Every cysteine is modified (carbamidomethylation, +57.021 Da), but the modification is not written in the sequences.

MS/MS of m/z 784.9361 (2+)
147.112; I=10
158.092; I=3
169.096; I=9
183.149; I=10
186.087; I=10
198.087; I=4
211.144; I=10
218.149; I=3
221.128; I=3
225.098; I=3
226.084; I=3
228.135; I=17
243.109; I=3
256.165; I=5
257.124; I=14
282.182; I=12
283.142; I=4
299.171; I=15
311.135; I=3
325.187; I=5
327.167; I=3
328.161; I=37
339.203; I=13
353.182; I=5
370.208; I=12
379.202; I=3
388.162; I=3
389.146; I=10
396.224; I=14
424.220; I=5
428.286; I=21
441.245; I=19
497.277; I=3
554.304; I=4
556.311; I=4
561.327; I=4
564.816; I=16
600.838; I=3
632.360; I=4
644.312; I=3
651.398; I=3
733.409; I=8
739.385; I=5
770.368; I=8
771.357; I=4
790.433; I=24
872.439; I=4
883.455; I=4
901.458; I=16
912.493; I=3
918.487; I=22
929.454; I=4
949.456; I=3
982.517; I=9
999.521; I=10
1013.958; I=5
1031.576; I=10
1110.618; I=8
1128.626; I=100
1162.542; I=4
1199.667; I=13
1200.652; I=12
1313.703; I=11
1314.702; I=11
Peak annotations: 1128.626 = y_11, 790.433 = y_8, 918.487 = y_9, 441.245 = b_5, 228.135 = internal IN, 901.458 = y_9-NH3, 564.816 = y_11 2+, 299.171 = internal AIN, 396.224 = internal INAP, 339.203 = internal PIQ, 1199.667 = y_12, 282.182 = internal API, 370.208 = b_4, 1314.702 = y_13 iso1, 1313.703 = y_13, 1031.576 = y_10, 183.149 = internal PI-CO, 147.112 = y_1, 211.144 = internal PI, 186.087 = internal NA, 169.096 = internal AP, 733.409 = y_7, 1110.618 = y_11-H2O, 256.165 = b_3, 353.182 = b_4-NH3, 424.220 = b_5-NH3, 283.142 = internal NAP, 632.360 = y_6, 561.327 = y_5, 158.092 = internal NA-CO
Call: AAINAPIQGTASDLVK
Assignment confidence: very strong
Runners-up: none in contention
Calculated mass: 1567.8570 Da | Protein: DNA polymerase I (polA, A0A1Z3NB32) | Location: 782-797

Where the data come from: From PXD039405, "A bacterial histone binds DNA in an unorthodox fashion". Sample conditions: organism: Bdellovibrio bacteriovorus; material: cells; extract: whole cell extract; method: Q Exactive, HCD, 120 min gradient. Protease for the digest: trypsin. MS/MS fragmentation: HCD.